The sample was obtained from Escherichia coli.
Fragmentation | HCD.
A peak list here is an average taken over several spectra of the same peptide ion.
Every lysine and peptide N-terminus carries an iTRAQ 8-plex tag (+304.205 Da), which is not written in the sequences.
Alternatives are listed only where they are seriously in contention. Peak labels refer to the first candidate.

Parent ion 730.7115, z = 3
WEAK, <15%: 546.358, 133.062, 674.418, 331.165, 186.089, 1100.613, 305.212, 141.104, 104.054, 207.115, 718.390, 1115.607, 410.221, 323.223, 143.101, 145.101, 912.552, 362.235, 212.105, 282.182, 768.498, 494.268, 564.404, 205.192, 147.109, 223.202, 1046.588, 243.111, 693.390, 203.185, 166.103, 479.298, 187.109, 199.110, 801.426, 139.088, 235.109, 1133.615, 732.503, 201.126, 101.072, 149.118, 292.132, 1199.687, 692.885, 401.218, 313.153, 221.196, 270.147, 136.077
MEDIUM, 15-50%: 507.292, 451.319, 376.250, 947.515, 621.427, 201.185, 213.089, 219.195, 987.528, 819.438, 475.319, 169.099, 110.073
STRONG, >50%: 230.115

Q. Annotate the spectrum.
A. 133.062: y1 +N, 230.115: y2 +P, 331.165: y3 +T, 376.250: b1 +A, 507.292: b2 +M, 718.390: b4 +PN, 819.438: b5 +T, 987.528: b7 +PA, 1100.613: b8 +L, 1199.687: b9 +V, 212.105: y2-H2O, 213.089: y2-NH3, 313.153: y3-H2O, 801.426: b5-H2O, 479.298: a2, 243.111: int NAG, 270.147: int TPA, 282.182: int PAL, 104.054: immonium M, 305.212: intact tag

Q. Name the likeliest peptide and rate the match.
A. AMPNTPALVNAGMTSVTPN
Confidence in the match: 0.99
Could also be: -

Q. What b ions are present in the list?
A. b1, b2, b4, b5, b7, b8 and b9.